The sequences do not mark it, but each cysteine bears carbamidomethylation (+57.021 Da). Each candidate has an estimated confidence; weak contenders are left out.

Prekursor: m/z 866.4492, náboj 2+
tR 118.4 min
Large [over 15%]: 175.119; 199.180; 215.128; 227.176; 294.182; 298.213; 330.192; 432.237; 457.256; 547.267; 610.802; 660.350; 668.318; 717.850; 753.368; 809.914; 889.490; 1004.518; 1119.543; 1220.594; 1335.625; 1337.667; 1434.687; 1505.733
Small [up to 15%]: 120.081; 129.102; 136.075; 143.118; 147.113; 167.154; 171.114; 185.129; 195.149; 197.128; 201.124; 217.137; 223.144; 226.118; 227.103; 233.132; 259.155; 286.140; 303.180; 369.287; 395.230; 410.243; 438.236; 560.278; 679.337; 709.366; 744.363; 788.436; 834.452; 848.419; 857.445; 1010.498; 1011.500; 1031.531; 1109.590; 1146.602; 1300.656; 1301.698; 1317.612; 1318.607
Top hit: IIAVDTDDTKLDWAR (confident, 99%)
Modifications: none
Elemental formula: C76H122N20O26
Calculated monoisotopic mass: 1730.8839 Da
Cleavages seen: 13 of 14
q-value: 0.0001
Species: Mycobacterium tuberculosis
Precursor neutral mass: 1730.884 Da
Annotation:
1335.625	y11
199.180	a2
298.213	b3
227.176	b2
432.237	y3
753.368	y13 2+
1220.594	y10
1004.518	y8
889.490	y7
1119.543	y9
1505.733	y13
717.850	y12 2+
1434.687	y12
610.802	y10 2+
660.350	y5
668.318	y11 2+
175.119	y1
547.267	y4
809.914	y14 2+
143.118	int(AV-CO)
788.436	y6
744.363	y13-H2O 2+
1318.607	y11-NH3
857.445	p-H2O 2+
286.140	int(AVD)
185.129	int(IA)
1300.656	b12
171.114	int(AV)
560.278	y9 2+
1317.612	y11-H2O

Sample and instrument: Sample origin: Mycobacterium tuberculosis H37Rv. Enzymatic digestion was performed using trypsin. Source instrument: Orbitrap Eclipse.